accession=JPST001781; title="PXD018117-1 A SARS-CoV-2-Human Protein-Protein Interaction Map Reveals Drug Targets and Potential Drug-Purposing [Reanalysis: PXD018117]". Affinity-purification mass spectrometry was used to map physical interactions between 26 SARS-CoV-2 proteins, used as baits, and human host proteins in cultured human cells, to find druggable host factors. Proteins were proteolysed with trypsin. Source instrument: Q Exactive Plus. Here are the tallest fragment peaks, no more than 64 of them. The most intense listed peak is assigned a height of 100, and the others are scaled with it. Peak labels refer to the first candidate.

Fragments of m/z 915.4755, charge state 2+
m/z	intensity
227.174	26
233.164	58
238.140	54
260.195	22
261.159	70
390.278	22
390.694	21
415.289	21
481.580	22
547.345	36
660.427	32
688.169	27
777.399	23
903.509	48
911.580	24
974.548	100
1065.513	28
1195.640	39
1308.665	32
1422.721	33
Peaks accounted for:
a2 233.164
y2 260.195
b2 261.159
y5 547.345
y6 660.427
y8 903.509
y9 974.548
y12 1308.665
y13 1422.721
First choice: FLFNNGYADQITSVLK
Certainty: firm, 99%
PTMs: none
Calculated monoisotopic mass: 1828.9359 Da
Precursor neutral mass: 1828.936 Da
Order not shown by the fragments: F1-L2, N5-Y7, D9-Q10, T12-V14, L15-K16